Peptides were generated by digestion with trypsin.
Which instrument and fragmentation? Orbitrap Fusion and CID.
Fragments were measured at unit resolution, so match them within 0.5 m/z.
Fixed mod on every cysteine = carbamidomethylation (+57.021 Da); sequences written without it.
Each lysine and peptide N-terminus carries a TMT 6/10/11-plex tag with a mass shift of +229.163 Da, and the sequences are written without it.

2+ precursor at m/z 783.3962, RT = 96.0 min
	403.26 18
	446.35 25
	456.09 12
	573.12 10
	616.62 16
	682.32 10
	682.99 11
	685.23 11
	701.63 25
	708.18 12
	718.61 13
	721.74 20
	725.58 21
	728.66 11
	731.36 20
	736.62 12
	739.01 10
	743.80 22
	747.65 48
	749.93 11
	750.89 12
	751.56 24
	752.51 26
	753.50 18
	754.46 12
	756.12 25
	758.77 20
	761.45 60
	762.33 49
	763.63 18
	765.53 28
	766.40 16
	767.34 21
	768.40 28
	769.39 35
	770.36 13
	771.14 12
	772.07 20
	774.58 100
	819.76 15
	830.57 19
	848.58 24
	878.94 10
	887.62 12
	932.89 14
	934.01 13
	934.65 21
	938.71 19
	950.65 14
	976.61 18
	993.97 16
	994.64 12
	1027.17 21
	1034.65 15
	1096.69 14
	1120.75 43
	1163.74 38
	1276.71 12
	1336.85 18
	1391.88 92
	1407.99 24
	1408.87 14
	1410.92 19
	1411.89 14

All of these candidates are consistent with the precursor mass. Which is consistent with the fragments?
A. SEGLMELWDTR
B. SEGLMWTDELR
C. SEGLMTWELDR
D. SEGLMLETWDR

The peptide is SEGLMTWELDR (C).

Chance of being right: 99%
Peaks accounted for:
403.26 → y3
718.61 → y5
950.65 → y7
1120.75 → y9
446.35 → b2
747.65 → b5
848.58 → b6
1034.65 → b7
1163.74 → b8
1276.71 → b9
1391.88 → b10
830.57 → b6-H2O
616.62 → b4 or y10-H2O++
774.58 → prec-H2O++